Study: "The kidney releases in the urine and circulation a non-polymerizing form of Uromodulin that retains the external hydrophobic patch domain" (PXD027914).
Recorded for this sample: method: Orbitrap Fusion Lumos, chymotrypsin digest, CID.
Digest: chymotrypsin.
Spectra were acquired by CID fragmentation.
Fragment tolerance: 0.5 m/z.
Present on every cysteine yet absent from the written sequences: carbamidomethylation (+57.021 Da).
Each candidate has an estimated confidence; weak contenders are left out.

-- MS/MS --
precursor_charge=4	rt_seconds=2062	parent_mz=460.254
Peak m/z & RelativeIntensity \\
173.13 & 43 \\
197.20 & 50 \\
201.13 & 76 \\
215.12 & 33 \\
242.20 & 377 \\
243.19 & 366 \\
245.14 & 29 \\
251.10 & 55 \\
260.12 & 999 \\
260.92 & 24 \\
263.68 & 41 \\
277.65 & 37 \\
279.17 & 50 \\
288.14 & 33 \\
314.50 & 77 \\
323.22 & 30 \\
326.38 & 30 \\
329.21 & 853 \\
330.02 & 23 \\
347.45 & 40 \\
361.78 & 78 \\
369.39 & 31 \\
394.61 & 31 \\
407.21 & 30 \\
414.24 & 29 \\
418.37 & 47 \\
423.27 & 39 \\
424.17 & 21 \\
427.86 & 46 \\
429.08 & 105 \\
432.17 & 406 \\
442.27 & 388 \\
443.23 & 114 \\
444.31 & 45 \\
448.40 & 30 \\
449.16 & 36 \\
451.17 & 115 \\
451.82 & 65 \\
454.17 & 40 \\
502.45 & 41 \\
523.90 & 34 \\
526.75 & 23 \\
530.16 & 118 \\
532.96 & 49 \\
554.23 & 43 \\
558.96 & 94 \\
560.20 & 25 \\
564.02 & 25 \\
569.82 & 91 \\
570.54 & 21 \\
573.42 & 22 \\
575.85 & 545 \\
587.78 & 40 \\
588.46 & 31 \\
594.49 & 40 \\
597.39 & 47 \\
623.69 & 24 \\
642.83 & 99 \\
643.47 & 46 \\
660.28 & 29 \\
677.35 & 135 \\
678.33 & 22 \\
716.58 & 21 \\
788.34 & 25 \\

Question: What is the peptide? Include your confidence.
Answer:
1) [+42.0106]-AHRFPALTQEQKKEL (prob. 0.99)

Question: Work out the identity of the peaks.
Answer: 251.10 b2 | 407.21 b3 | 429.08 y11³⁺ | 530.16 y13³⁺ | 554.23 b4 | 558.96 y9²⁺ | 569.82 b14³⁺ or y14-H2O³⁺ | 575.85 y14³⁺ | 642.83 y11²⁺